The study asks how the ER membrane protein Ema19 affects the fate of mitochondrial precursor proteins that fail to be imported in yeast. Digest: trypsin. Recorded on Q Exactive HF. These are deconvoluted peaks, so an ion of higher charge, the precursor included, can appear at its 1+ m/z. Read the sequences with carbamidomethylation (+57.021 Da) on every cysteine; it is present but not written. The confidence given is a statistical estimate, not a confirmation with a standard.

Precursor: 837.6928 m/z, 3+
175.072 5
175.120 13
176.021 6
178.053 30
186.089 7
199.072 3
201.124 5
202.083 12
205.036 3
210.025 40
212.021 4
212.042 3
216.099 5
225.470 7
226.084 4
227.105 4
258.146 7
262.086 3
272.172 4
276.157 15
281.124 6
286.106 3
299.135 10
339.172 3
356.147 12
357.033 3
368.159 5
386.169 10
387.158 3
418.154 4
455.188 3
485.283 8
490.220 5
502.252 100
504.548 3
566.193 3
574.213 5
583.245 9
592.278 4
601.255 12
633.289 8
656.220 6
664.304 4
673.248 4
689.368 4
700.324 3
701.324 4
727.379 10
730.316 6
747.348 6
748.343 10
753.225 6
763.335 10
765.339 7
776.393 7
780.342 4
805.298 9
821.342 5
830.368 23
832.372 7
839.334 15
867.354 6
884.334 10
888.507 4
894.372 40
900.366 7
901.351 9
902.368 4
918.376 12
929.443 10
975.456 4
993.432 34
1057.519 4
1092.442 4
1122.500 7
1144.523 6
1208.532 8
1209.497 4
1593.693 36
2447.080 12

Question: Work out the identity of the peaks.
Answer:
y2 +EK 276.157
y4 +PE 502.252
y5 +M 633.289
y6 +N 747.348
y7 +M[+15.9949] 894.372
y8 +V 993.432
y10 +SQ 1208.532
y14 1593.693
b2 +SS 175.072
b4 +EN 418.154
b8 805.298
b9 +L 918.376
y2-H2O 258.146
y6-NH3 730.316
y7-CH4SO 830.368
y8-CH4SO 929.443
b3-H2O 286.106
b7-NH3 673.248
b9-H2O 900.366
b9-NH3 901.351
internal NA 186.089
internal NS 202.083
internal SQ 216.099
internal PE 227.105
internal M[+15.9949]N 262.086
internal PSN-H2O 281.124
internal PSN 299.135
internal PEE 356.147
internal PSNS 386.169
internal PSNSSQ 601.255

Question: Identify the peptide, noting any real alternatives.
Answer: SSENSNADLPSNSSQVM[+15.9949]NMPEEK, 0.95

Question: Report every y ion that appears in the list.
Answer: y2, y4, y5, y6, y7, y8, y10 and y14.

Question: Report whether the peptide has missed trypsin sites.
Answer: Missed cleavages: none.

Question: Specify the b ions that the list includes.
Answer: b2, b4, b8 and b9.